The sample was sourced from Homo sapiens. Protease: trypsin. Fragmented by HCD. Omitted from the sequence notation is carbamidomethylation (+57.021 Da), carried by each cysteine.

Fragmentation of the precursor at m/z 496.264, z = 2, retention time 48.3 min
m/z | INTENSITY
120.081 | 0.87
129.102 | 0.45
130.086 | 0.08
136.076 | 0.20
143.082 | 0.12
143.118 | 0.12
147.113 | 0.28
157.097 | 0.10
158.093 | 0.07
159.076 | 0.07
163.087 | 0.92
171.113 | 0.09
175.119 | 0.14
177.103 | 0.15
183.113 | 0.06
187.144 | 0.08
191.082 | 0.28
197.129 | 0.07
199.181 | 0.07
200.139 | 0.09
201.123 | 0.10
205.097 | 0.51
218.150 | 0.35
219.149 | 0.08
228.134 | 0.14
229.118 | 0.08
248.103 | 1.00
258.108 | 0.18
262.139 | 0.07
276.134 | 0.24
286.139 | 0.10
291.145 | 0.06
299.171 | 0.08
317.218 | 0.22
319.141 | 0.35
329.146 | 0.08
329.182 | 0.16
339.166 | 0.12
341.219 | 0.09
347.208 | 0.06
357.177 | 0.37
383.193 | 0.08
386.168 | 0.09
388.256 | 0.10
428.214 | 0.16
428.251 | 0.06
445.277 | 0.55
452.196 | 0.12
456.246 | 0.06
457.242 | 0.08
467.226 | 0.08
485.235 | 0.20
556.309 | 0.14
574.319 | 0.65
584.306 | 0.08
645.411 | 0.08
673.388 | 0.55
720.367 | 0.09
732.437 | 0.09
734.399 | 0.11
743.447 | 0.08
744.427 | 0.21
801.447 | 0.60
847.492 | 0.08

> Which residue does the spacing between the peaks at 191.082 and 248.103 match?
The gap amounts to 57.021; the matching residue is glycine (G) at residue mass 57.021.

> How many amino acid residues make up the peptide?
It contains 10 residues.

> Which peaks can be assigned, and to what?
147.113	y(1)
218.150	y(2)
317.218	y(3)
388.256	y(4)
445.277	y(5)
574.319	y(6)
673.388	y(7)
744.427	y(8)
801.447	y(9)
191.082	b(1)
248.103	b(2)
319.141	b(3)
129.102	y(1)-18
130.086	y(1)-17
200.139	y(2)-18
201.123	y(2)-17
428.251	y(5)-17
556.309	y(6)-18
163.087	a(1)
291.145	a(3)
143.118	internal-AV-28
171.113	internal-AV
228.134	internal-GAV
229.118	internal-VE
258.108	internal-EGA
286.139	internal-VEG
299.171	internal-GAVA
357.177	internal-GAVE
120.081	imm F

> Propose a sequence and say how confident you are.
[Carbamyl]-FGAVEGAVAK - 99%

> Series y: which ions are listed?
y1, y2, y3, y4, y5, y6, y7, y8 and y9.

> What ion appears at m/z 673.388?
Ion: y(7). m/z: 673.388. Corresponds to the last 7 residues (VEGAVAK), charge 1+.